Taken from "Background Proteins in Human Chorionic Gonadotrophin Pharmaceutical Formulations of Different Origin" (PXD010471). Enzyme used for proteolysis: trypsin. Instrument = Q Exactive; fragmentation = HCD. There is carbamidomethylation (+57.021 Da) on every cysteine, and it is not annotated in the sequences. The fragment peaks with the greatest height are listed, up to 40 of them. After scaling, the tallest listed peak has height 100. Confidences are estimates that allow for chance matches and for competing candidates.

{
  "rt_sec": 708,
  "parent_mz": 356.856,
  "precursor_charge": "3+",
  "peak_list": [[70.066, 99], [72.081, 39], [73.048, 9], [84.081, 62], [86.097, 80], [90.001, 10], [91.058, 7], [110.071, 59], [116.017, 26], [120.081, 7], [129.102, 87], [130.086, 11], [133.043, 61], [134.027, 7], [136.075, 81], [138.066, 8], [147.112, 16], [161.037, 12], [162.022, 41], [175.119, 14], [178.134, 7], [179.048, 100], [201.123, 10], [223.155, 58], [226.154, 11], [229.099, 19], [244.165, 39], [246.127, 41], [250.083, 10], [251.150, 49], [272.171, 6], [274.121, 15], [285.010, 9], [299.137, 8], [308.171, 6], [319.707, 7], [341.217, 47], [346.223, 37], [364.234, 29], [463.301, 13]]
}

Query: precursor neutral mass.
(m/z − 1.00728) × 3 = 1067.546 Da.

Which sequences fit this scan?
CIYYKPPK, high

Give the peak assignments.
70.066 -> immonium P | 84.081 -> immonium K-NH3 | 86.097 -> immonium L/I | 129.102 -> y1-H2O+ | 130.086 -> y1-NH3+ | 133.043 -> a1+ | 136.075 -> immonium Y | 147.112 -> y1+ | 226.154 -> y2-H2O+ | 244.165 -> y2+ | 246.127 -> a2+ | 274.121 -> b2+ | 341.217 -> y3+

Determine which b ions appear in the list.
b2.

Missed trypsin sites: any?
No.

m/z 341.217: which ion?
Ion y3+ is the peak at m/z 341.217: the last 3 residues (PPK), charge 1+.

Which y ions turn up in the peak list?
y1, y2 and y3.